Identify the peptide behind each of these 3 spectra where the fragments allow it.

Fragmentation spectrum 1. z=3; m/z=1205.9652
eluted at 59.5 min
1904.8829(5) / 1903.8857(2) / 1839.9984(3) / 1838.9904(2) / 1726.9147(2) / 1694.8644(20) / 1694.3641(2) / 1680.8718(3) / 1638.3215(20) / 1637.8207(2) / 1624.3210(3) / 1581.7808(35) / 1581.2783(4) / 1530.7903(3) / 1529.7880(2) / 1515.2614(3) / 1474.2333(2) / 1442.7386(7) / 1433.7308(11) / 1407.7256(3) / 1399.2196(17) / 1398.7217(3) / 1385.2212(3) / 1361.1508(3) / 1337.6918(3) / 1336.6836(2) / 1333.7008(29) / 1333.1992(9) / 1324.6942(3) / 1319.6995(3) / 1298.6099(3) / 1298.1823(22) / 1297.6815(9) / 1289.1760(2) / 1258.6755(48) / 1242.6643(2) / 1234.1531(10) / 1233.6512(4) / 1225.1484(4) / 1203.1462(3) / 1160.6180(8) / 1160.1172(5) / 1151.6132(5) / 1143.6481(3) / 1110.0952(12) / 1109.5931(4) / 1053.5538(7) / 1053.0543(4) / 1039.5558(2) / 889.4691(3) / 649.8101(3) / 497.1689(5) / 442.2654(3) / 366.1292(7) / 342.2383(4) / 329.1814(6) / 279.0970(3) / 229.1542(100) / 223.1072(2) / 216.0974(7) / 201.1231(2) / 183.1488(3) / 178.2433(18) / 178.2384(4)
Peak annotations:
229.1542  y2+
342.2383  y3+
216.0974  b2+
329.1814  b3+
442.2654  b4+
1143.6481  b10+
1258.6755  b11+
1529.7880  b14+
1838.9904  b17+
1053.0543  b19++
1109.5931  b20++
1160.1172  b21++
1233.6512  b22++
1297.6815  b23++
1333.1992  b24++
1581.2783  b28++
1637.8207  b29++
1694.3641  b30++
1151.6132  b21-NH3++
1225.1484  b22-NH3++
1289.1760  b23-NH3++
1324.6942  b24-NH3++
1433.7308  b26-NH3++
1515.2614  b27-NH3++
279.0970  internal YD
366.1292  internal SYD
497.1689  internal MSYD
1053.5538  b19++ isotope
1160.6180  b21++ isotope
1298.1823  b23++ isotope
1530.7903  b14+ isotope
1839.9984  b17+ isotope
Top candidate: SQLLILDRGFDPSSPVLHELTFQAMSYDLLPI - 99%

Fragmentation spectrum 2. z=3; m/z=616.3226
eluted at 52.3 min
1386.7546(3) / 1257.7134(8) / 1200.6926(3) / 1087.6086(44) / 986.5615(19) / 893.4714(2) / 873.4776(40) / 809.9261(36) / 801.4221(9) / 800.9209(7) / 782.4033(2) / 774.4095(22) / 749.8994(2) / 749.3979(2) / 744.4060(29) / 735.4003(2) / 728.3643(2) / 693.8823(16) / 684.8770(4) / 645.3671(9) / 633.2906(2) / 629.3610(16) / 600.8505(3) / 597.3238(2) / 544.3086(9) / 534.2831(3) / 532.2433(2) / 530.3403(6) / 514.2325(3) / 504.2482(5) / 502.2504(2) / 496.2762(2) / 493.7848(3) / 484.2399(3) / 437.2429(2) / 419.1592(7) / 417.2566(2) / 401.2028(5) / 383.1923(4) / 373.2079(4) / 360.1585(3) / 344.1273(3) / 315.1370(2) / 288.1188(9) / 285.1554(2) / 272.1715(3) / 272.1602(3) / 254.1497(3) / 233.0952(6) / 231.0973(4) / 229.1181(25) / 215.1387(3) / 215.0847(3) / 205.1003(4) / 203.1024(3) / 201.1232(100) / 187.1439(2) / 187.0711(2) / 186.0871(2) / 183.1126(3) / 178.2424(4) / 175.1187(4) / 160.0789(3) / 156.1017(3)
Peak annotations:
175.1187  y1+
417.2566  y3+
530.3403  y4+
645.3671  y5+
774.4095  y6+
873.4776  y7+
437.2429  y7++
986.5615  y8+
493.7848  y8++
1087.6086  y9+
544.3086  y9++
1200.6926  y10+
600.8505  y10++
1257.7134  y11+
629.3610  y11++
1386.7546  y12+
693.8823  y12++
744.4060  y13++
809.9261  y14++
229.1181  b2+
360.1585  b3+
684.8770  y12-H2O++
735.4003  y13-H2O++
800.9209  y14-H2O++
201.1232  a2+
187.0711  internal EG
187.1439  internal IT-CO
203.1024  internal TE-CO
205.1003  internal MT-CO
215.0847  internal MT-H2O
215.1387  internal IT
231.0973  internal TE
233.0952  internal MT
254.1497  internal GIT-H2O
272.1602  internal GIT
288.1188  internal TEG
401.2028  internal TEGI
419.1592  internal MTEG
801.4221  y14-H2O++ isotope
Top candidate: DIMTEGITIVEDINKR - 99%

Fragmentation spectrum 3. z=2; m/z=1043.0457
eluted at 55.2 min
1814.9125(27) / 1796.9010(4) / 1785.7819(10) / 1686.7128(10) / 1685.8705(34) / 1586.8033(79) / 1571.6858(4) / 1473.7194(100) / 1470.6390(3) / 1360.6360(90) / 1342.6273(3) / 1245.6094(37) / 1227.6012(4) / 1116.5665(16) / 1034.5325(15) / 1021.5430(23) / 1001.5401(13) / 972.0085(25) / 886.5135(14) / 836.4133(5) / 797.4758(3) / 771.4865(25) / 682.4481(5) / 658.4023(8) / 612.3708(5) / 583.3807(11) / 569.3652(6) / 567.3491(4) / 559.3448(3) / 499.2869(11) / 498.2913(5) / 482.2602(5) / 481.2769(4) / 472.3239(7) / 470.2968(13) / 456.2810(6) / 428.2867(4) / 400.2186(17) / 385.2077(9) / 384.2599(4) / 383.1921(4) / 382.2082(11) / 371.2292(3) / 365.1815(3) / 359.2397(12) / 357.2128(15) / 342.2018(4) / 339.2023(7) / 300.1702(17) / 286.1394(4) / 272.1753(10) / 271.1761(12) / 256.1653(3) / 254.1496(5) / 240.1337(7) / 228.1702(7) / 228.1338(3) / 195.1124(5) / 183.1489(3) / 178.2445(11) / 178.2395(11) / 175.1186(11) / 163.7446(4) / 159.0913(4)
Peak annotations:
175.1186  y1+
359.2397  y3+
472.3239  y4+
658.4023  y5+
771.4865  y6+
886.5135  y7+
1001.5401  y8+
1116.5665  y9+
1245.6094  y10+
1360.6360  y11+
1473.7194  y12+
1586.8033  y13+
1685.8705  y14+
1814.9125  y15+
972.0085  y16++
271.1761  b2+
400.2186  b3+
499.2869  b4+
612.3708  b5+
1227.6012  y10-H2O+
1342.6273  y11-H2O+
1796.9010  y15-H2O+
254.1496  b2-NH3+
382.2082  b3-H2O+
383.1921  b3-NH3+
481.2769  b4-H2O+
482.2602  b4-NH3+
1034.5325  precursor-NH3++
272.1753  internal LW-CO
300.1702  internal LW
339.2023  internal KEV-H2O
342.2018  internal EVL
357.2128  internal KEV
470.2968  internal KEVL
159.0913  immonium W
Top candidate: (+43.01)-VKEVLLDEDDDLWIALR - 75% / VK(+43.01)EVLLDEDDDLWIALR - 15%
The fragments leave the site open.

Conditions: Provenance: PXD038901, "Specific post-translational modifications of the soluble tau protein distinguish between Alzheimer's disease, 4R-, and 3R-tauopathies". The sample originates from Homo sapiens. Digestion was done with trypsin. Peptides were fragmented with HCD and the spectra were recorded on Orbitrap Fusion Lumos.